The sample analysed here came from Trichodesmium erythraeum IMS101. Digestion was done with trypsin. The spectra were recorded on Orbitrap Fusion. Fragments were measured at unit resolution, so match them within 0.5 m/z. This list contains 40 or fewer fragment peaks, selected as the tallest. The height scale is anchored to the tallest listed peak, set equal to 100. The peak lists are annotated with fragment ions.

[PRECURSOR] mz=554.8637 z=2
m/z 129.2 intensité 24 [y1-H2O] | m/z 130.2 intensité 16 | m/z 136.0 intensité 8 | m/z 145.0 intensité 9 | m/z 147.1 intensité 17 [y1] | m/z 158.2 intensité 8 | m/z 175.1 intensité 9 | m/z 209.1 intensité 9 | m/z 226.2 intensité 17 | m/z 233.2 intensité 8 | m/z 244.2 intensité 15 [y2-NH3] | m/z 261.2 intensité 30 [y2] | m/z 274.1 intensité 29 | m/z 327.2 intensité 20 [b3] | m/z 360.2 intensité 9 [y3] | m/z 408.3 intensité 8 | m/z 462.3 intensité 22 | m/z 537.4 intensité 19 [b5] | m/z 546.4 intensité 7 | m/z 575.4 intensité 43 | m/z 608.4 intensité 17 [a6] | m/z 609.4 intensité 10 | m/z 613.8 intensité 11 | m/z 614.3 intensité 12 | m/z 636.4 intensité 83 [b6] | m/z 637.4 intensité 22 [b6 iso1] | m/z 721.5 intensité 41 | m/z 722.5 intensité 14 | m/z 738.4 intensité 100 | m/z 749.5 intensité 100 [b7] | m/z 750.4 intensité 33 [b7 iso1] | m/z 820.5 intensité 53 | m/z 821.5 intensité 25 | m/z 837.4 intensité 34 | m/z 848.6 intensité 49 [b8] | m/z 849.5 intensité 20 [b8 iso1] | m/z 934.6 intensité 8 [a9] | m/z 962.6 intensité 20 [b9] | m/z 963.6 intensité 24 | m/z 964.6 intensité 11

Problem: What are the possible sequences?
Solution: {"GLRPIVIVNK": "confident"}